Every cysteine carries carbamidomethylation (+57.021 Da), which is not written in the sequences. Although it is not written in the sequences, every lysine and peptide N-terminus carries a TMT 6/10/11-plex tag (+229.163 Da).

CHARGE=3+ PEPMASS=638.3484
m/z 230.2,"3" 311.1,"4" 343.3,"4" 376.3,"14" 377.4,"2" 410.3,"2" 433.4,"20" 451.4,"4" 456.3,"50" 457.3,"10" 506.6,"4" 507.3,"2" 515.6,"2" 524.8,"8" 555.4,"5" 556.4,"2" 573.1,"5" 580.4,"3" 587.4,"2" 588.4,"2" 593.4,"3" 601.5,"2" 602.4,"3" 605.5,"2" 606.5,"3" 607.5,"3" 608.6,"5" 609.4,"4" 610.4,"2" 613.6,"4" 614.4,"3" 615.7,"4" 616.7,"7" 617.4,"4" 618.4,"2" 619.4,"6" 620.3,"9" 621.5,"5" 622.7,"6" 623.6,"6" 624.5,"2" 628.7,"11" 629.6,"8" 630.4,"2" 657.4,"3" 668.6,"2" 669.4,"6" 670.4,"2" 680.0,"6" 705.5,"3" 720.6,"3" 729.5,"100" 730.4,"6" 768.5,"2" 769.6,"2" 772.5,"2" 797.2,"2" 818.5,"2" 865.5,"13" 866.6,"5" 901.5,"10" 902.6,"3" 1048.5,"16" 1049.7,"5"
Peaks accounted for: y4 = 456.3; y5 = 555.4; y6 = 669.4; y7 = 768.5; y8 = 865.5; y8 2+ = 433.4; y11 2+ = 628.7; b1 = 343.3; b4 = 657.4; b5 = 772.5; b6 = 901.5; b7 = 1048.5; b7 2+ = 524.8; b11 2+ = 729.5; y4 isotope = 457.3; y5 isotope = 556.4; y6 isotope = 670.4; y8 isotope = 866.6; b6 isotope = 902.6; b7 isotope = 1049.7
Suggested sequence: ITNVDEFPVNVPPSR (0.99)
Modified residues: only the fixed ones; Elemental formula: C83[13C]4H138N21[15N]O26; Calculated monoisotopic mass: 1912.0257 Da; Precursor error: -1.2 ppm; Explained intensity: 62%; Backbone bonds with an ion: 9 of 14; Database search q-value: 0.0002; Protein match: D-3-phosphoglycerate dehydrogenase (Synpcc7942_1501, Q31N38); Protein positions: 458-472; Organism: Synechococcus elongatus; Stretches of unproven order: T2-V4, P12-R15

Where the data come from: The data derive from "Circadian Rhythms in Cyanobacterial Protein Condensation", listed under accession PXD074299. The biological source of the sample is Synechococcus elongatus PCC 7942 = FACHB-805. Sample conditions: strain: PCC 7942; time: dawn; extract: soluble supernatant fraction. The peptides result from digestion with trypsin. MS2 spectra: CID, acquired on Orbitrap Fusion Lumos. Expect fragment mass errors of up to 0.5 m/z.